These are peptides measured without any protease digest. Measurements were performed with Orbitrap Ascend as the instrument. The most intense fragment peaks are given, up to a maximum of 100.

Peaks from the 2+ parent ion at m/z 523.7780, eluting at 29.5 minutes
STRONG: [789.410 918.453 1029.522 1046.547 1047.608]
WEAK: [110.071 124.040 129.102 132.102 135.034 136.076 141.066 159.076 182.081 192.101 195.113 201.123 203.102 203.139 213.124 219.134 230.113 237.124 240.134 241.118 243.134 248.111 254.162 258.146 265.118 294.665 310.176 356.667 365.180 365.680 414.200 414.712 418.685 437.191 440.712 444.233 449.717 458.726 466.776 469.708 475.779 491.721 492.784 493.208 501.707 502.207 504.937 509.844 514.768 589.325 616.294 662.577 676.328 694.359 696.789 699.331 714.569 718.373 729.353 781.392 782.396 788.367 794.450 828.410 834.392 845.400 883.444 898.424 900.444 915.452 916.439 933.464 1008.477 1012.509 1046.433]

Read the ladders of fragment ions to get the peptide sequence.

At charge 2+, a precursor m/z of 523.7780 gives a neutral mass of 1045.541 Da.

y-ion ladder, read starting at the C-terminus, from H2O plus a proton (19.018):
y1 132.102: +113.084 = L/I
y2 219.134: +87.032 = S
y 589.325: +370.191 = a gap, left open
y 718.373: +129.048 = E
y 789.410: +71.037 = A
y 918.453: +129.043 = E
Between the last y ion and the whole peptide (MH+): 128.10 = K

The b series is read from the N-terminus and starts from a proton (1.007):
b2 258.146: +257.139 = a gap (could be E + K, or R + T, in either order)
b 729.353: +471.207 = a gap, left open
b 915.452: +186.099 = a gap (could be W, or S + V, in either order)
Remainder from the last b ion to MH+ minus water: 113.09 = L/I

Between the cleavages of b 729.353 and y 589.325, by the precursor mass: 271.12 = a gap (could be D + R, in either order)
Between the cleavages of b 729.353 and y 219.134, by the precursor mass: 99.07 = V

Combined: KEAE[gap 271.12]VSL. These steps give only the mass of each gap. Each L may be isoleucine.

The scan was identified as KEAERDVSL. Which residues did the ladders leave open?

RD weighs 271.128, for the gap of 271.12.
Peptide mass: 1045.540 Da (calculated).

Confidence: near certain
Marked peaks: 132.102 (y1) | 219.134 (y2) | 589.325 (y5) | 718.373 (y6) | 789.410 (y7) | 918.453 (y8) | 258.146 (b2) | 729.353 (b6) | 365.180 (b6^2) | 414.712 (b7^2) | 915.452 (b8) | 201.123 (y2-H2O) | 900.444 (y8-H2O) | 240.134 (b2-H2O) | 241.118 (b2-NH3) | 356.667 (b6-NH3^2) | 898.424 (b8-NH3) | 449.717 (b8-NH3^2) | 514.768 (p-H2O^2) | 1046.547 (p)